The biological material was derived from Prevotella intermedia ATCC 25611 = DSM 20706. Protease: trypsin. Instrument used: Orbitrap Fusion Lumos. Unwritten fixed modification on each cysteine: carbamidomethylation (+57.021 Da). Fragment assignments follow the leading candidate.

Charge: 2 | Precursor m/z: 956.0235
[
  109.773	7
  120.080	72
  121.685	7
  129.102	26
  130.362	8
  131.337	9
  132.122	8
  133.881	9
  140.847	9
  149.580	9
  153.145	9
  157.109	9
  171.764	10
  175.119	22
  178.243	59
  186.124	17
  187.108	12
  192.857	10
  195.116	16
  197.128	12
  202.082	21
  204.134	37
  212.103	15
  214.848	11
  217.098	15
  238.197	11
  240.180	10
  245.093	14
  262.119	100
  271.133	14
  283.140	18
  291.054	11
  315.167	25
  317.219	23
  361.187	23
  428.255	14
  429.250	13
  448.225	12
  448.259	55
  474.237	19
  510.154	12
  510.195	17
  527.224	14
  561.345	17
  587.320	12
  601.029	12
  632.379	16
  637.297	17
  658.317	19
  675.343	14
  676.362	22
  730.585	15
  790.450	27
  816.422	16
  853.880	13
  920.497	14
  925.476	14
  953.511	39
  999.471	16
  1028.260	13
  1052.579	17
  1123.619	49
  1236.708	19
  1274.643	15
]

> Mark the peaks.
* 262.12 = b2
* 120.08 = imm F
* 448.26 = y4
* 1123.62 = y11
* 953.51 = y9
* 204.13 = y2
* 790.45 = y8
* 129.10 = y1-H2O
* 315.17 = int SNL
* 317.22 = y3
* 361.19 = b3
* 202.08 = int SN
* 658.32 = b6-NH3
* 1236.71 = y12
* 186.12 = y2-H2O
* 1052.58 = y10
* 561.35 = y5
* 632.38 = y6
* 245.09 = b2-NH3
* 675.34 = b6
* 429.25 = int AIML
* 187.11 = y2-NH3

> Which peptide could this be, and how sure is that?
FNVSNLLAVYGTAIMLGK
How sure: 99%
Alternative assignments: none

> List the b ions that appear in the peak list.
b2, b3 and b6.

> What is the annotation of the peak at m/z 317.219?
The m/z 317.219 peak is y3, meaning the last 3 residues (LGK), charge 1+.

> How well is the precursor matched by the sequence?
Since the calculated m/z is 956.0241, the error works out to -0.6 ppm.

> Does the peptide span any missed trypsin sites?
None.